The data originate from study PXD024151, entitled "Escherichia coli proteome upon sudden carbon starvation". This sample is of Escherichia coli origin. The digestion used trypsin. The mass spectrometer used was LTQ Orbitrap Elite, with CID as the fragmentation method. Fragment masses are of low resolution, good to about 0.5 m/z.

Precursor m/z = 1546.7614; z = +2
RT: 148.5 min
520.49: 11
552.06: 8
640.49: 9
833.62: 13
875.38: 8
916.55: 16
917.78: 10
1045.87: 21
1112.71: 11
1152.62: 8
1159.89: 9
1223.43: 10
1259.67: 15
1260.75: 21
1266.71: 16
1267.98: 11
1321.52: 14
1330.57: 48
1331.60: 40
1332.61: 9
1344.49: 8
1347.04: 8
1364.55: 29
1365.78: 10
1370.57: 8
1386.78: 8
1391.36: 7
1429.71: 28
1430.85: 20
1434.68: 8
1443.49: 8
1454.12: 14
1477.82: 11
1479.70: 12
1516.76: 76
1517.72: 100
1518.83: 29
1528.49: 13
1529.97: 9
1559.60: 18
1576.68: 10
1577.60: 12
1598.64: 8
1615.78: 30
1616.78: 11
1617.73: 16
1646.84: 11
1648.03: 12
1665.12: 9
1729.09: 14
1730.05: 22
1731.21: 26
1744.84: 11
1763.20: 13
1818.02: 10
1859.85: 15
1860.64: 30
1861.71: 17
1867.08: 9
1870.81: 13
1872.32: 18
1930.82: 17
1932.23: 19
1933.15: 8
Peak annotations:
y6: 640.49
y11: 1259.67
y12: 1330.57
y13: 1429.71
y14: 1516.76
y15: 1615.78
y17: 1859.85
y18: 1930.82
b14: 1364.55
b16: 1576.68
y15-17: 1598.64
b16-17: 1559.60
b18-18: 1744.84
y12 iso1: 1331.60
y13 iso1: 1430.85
b16 iso1: 1577.60
y15 iso1: 1616.78
Top hit: AANAFDVDGETAAMLVSVAM[Oxidation]NDDQPIAVLK
Confidence: 90%
Not ruled out: none
Mods: oxidation on M20; Precursor error: +7.8 ppm; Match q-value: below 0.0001; Protein match: Multiphosphoryl transfer protein (fruB, P69812); Species: Escherichia coli; Measured neutral mass: 3091.508 Da; Order not fixed by the main ion series: A1-A12, M20-Q24, P25-K30